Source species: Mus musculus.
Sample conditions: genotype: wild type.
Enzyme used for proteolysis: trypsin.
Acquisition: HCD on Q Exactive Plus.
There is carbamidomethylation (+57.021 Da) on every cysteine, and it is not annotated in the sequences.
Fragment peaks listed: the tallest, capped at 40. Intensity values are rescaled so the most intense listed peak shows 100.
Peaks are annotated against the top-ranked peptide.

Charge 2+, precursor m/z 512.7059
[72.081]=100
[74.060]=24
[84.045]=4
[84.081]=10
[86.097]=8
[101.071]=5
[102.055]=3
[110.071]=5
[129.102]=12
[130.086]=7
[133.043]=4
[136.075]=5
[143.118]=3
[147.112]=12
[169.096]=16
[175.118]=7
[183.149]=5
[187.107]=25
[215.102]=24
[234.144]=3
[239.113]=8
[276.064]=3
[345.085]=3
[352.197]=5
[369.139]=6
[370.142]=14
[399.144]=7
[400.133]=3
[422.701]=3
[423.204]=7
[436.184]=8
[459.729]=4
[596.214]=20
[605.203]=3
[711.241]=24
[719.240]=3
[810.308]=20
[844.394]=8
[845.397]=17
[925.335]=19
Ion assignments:
  147.112 y1+ +K
  436.184 y3+ +CE
  596.214 y4+ +C
  711.241 y5+ +D
  810.308 y6+ +V
  925.335 y7+ +D
  215.102 b2+ +VD
  129.102 y1-H2O+
  130.086 y1-NH3+
  187.107 a2+
  276.064 int. DC
  72.081 immonium V
  84.045 immonium E-H2O
  84.081 immonium K-NH3
  102.055 immonium E
  133.043 immonium C(cam)
Candidates:
* VDVDCCEK | 99%
Mods: only the fixed ones; Formula: C39H65N11O17S2; Theoretical neutral mass: 1023.4001 Da; Mass error: -2.8 ppm; Intensity explained: 63%; Bonds covered: 6 of 7; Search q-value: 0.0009; Source protein: Lymphocyte antigen 6H (Ly6h, Q9WUC3); Residues the ladder does not order: C6-E7